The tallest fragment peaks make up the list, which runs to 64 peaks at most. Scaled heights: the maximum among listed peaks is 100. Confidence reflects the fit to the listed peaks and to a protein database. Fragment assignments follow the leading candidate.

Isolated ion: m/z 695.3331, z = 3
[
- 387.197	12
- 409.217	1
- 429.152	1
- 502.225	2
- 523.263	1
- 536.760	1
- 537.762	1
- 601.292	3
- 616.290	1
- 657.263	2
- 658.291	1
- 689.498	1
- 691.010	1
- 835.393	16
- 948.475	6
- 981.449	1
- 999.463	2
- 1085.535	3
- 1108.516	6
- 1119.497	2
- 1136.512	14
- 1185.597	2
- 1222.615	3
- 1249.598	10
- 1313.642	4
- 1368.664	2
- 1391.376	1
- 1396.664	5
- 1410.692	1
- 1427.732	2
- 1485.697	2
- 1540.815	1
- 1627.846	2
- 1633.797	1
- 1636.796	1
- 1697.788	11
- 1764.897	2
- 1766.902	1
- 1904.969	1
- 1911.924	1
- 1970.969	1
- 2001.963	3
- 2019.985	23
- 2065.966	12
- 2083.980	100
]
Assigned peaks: 387.20: y3, 502.23: y4, 601.29: y5, 835.39: y7, 948.48: y8, 1085.54: y9, 1427.73: y13, 1540.82: y14, 1627.85: y15, 1764.90: y16, 1911.92: y17, 657.26: b6, 999.46: b10, 1136.51: b11, 1249.60: b12, 1396.66: b13, 1697.79: b16, 1410.69: y13-17, 981.45: b10-18, 1119.50: b11-17, 1185.60: b12-64, 616.29: b12-18^2+, 1633.80: b16-64, 1108.52: a11, 1368.66: a13, 2083.98: prec, 409.22: internal-TGHL, 429.15: internal-GM(ox)HS
Proposed sequence: N(deam)GM(ox)HSLIATGHLFSVDPDR [very likely]
Mods: deamidation on N1 and oxidation on M3
Matched intensity: 78%
Bond coverage: 12 of 18
Protein's organism: Mus musculus
Neutral mass: 2082.977 Da
Residues the ladder does not order: N1-G2, I7-G10, P17-R19

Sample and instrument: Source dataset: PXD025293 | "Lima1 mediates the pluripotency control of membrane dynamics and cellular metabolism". The biological material was derived from Mus musculus. Recorded for this sample: treatment: proximity-dependent biotinylation of Lima1 interactors; extract: anti-biotin antibody enrichment of biotinylated peptides. Digestion enzyme: trypsin. The mass spectrometer used for acquisition was timsTOF Pro. Note that fragments of known charge are reported as if singly charged.